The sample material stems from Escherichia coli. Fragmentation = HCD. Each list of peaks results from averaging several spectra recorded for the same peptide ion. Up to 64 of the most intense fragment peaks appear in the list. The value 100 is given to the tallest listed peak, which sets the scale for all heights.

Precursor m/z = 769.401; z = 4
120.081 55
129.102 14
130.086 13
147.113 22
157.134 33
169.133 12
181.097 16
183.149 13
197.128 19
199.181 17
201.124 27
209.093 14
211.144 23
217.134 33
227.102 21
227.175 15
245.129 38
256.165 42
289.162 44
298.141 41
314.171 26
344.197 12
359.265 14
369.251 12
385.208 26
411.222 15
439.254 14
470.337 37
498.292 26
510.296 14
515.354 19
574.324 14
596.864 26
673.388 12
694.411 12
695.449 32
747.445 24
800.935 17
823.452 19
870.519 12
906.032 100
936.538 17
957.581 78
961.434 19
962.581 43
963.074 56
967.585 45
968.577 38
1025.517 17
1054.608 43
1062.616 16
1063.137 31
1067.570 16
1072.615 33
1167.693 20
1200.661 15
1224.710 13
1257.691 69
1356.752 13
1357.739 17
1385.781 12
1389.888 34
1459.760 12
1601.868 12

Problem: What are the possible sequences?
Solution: AIALEPDLIM[+15.9949]FDEPFVGQDPITMGVLVK, 98%

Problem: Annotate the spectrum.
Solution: {"F immonium": 120.081, "y1-H2O": 129.102, "y1-NH3": 130.086, "y1": 147.113, "a2": 157.134, "b3": 256.165, "internal ALE": 314.171, "internal PFV": 344.197, "y3": 359.265, "b4": 369.251, "internal ALEP": 411.222, "internal PDLI": 439.254, "b5": 498.292, "y5": 515.354, "y7": 747.445, "y15++": 800.935, "b8": 823.452, "b9": 936.538, "y9": 957.581, "parent+++": 1025.517, "y10-H2O": 1054.608, "y10": 1072.615, "y11": 1200.661, "y12": 1257.691, "y13": 1356.752, "y13 isotope": 1357.739}

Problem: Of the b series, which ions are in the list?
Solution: b3, b4, b5, b8 and b9.

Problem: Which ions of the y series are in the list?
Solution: y1, y3, y5, y7, y9, y10, y11, y12, y13 and y15.

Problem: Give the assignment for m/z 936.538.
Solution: The signal at m/z 936.538 corresponds to b9, namely the first 9 residues (AIALEPDLI), charge 1+.